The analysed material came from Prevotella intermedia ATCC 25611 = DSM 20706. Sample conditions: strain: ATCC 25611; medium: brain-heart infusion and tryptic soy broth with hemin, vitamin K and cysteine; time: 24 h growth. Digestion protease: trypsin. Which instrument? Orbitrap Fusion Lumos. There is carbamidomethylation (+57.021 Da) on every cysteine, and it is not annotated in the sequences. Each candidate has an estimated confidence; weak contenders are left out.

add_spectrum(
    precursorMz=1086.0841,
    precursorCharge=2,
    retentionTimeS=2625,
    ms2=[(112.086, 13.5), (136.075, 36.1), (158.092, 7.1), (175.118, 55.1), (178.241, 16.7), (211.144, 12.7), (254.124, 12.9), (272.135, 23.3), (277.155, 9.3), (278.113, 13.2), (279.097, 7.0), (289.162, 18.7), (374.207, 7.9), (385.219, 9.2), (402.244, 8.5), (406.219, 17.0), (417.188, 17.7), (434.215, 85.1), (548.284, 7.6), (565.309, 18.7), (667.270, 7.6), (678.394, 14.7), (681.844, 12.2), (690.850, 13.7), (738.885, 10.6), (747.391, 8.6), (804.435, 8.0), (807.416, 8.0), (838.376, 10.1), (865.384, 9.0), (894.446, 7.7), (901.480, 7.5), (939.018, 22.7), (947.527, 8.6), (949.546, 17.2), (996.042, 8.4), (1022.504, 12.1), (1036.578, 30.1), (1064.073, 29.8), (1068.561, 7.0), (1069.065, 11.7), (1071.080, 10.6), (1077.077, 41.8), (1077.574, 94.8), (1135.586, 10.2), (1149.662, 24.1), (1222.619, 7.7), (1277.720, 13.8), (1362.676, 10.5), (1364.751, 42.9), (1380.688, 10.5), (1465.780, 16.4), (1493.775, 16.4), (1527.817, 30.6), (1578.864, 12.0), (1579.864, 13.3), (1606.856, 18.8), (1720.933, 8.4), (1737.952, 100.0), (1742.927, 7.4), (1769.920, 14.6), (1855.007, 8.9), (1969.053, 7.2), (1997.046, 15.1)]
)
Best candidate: YNRPLYSQLSGTILYINR - 0.99
Calculated monoisotopic mass: 2170.1535 Da
Precursor mass error: +0.1 ppm
Bond coverage: 14 of 17
Neutral mass: 2170.154 Da
Residues the ladder does not order: Y1-N2, P4-L5, G11-T12
Labelled peaks: immonium R-17 = 112.09; immonium Y = 136.08; y(1)-17 = 158.09; y(1) = 175.12; internal PL = 211.14; y(2)-17 = 272.14; internal LY = 277.16; b(2) = 278.11; y(2) = 289.16; internal PLY = 374.21; y(3)-17 = 385.22; y(3) = 402.24; a(3) = 406.22; b(3)-17 = 417.19; b(3) = 434.22; y(4)-17 = 548.28; y(4) = 565.31; y(5) = 678.39; b(12)-18^2+ = 681.84; b(12)^2+ = 690.85; b(13)^2+ = 747.39; b(6) = 807.42; b(7) = 894.45; y(16)-17^2+ = 939.02; y(16)^2+ = 947.53; y(8) = 949.55; y(17)-17^2+ = 996.04; b(8) = 1022.50; y(9) = 1036.58; parent-18^2+ = 1077.08; parent-17^2+ = 1077.57; b(9) = 1135.59; y(10) = 1149.66; b(10) = 1222.62; y(11) = 1277.72; b(12)-18 = 1362.68; y(12) = 1364.75; b(12) = 1380.69; a(13) = 1465.78; b(13) = 1493.78; y(13) = 1527.82; a(14) = 1578.86; a(14) isotope = 1579.86; b(14) = 1606.86; y(15)-17 = 1720.93; y(15) = 1737.95; b(15) = 1769.92; a(17) = 1969.05; b(17) = 1997.05